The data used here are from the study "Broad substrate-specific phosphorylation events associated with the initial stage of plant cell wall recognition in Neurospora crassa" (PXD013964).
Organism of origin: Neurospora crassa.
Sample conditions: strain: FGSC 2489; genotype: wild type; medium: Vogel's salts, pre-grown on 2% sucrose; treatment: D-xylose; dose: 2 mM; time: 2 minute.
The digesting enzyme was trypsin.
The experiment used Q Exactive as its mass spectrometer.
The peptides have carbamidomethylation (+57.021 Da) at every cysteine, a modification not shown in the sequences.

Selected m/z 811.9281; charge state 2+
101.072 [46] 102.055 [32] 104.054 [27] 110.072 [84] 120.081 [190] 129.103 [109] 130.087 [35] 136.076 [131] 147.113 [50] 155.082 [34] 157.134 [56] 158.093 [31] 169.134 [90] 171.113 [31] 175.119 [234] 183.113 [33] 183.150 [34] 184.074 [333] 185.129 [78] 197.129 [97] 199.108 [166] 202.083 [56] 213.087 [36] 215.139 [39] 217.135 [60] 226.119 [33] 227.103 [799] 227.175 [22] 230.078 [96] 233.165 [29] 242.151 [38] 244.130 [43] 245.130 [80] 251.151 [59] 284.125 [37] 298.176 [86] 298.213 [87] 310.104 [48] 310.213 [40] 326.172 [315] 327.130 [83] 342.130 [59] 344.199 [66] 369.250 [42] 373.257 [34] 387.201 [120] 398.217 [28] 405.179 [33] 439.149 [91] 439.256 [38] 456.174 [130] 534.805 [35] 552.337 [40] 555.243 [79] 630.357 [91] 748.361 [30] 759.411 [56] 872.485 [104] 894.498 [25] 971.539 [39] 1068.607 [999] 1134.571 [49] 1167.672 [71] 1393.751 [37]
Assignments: 175.12 [y1], 630.36 [y5], 759.41 [y6], 872.49 [y7], 971.54 [y8], 1068.61 [y9], 534.81 [y9++], 1167.67 [y10], 1393.75 [y12], 230.08 [b2], 327.13 [b3], 456.17 [b4], 555.24 [b5], 158.09 [y1-NH3], 310.10 [b3-NH3], 439.15 [b4-NH3], 202.08 [a2], 310.21 [internal PVL], 326.17 [internal PEV], 342.13 [internal DPE], 439.26 [internal PVLE], 552.34 [internal PVLEL], 102.06 [imm(E)]
Putative peptide: NDPEVPVLELLNDR
Confidence: highly likely, 90%
PTMs: none; Molecular formula: C70H115N19O25; Monoisotopic mass: 1621.8312 Da; Mass error: +6.5 ppm; Intensity explained: 44%; Backbone bonds with an ion: 9 of 13; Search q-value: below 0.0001; Protein's organism: Neurospora crassa; Precursor neutral mass: 1621.842 Da; Stretches of unproven order: N1-D2, L10-D13